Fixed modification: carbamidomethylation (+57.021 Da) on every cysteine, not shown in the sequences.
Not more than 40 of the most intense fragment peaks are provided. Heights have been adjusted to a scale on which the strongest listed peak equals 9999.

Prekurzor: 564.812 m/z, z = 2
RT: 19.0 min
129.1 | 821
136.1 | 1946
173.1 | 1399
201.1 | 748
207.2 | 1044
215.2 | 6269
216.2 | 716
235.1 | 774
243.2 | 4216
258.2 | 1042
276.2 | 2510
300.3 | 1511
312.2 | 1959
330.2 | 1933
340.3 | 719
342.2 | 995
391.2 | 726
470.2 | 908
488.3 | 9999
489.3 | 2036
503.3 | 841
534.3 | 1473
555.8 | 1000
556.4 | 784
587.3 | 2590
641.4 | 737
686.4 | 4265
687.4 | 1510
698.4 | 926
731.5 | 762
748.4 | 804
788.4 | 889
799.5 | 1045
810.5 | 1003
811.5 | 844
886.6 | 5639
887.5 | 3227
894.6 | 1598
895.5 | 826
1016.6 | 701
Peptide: LESIVVPDEK - confident
Modifications: none; Explained intensity: 71%; Protein's organism: Nitrosopumilus maritimus; Neutral mass: 1127.609 Da
Identified fragments:
276.2: y2
391.2: y3
488.3: y4
587.3: y5
686.4: y6
799.5: y7
886.6: y8
243.2: b2
330.2: b3
641.4: b6
129.1: y1-H2O
258.2: y2-H2O
470.2: y4-H2O
312.2: b3-H2O
215.2: a2
555.8: parent-H2O++
489.3: y4 M+1
687.4: y6 M+1
887.5: y8 M+1

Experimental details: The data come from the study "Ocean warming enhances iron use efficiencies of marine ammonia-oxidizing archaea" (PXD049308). The sample originates from Nitrosopumilus maritimus SCM1. Sample conditions: strain: SCM1; material: whole cells; medium: trace metal clean medium with 1 mM ammonia. Protease used: trypsin. Spectrometer: Orbitrap Fusion. Fragment masses are of low resolution, good to about 0.5 m/z.